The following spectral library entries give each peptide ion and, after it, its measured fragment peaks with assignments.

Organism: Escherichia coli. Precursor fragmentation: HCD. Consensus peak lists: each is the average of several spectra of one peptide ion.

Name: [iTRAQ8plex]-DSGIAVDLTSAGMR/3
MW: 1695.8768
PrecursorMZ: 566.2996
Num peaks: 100
101.072 13
102.056 26
104.054 17 immonium M
110.072 42
129.103 10
130.068 14
131.090 12
133.090 21
136.076 54
139.087 19
141.094 16
141.103 16
143.100 21
143.119 27
145.101 30
145.111 17
147.109 31
149.117 22
153.109 20
157.098 15
158.082 13
158.094 25 y1-NH3
159.093 13
159.105 9
160.088 14
161.111 15
162.096 14
163.099 39
163.112 20
165.118 18
166.102 87
171.078 8
171.114 21
175.017 9
175.120 58 y1
187.146 8
197.130 8
201.124 28
201.184 74
203.184 23
205.191 26
215.104 11
215.122 9
215.141 8
216.100 8 internal SAG
219.194 76
221.195 21
223.109 12
223.202 24
229.116 11
233.131 13
248.152 12
249.053 47
250.152 29
259.094 17
261.103 9
267.064 8
286.139 16 internal AVD
288.204 15
305.210 36 intact tag
312.158 11
323.222 26
346.155 10 y3-NH3
362.234 12
363.097 18
363.183 17 y3
404.279 32
418.297 8
420.238 42 b1
434.216 18 y4
440.281 25
451.318 80
460.777 14
481.308 8
507.271 11 b2
509.303 13
510.310 18
521.253 40 y5
536.295 10 a3
546.281 16 b3-H2O
548.369 8
559.323 8
564.293 100 b3
591.846 9
608.341 8
622.302 50 y6
623.296 14 y6 13C
627.363 8
649.383 30 a4
662.879 9
672.406 15
677.378 73 b4
721.419 9
735.386 30 y7
748.414 53 b5
850.411 41 y8
883.556 10
949.485 12 y9
962.508 29 b7
1020.526 9 y10
Confidence: secure, 99%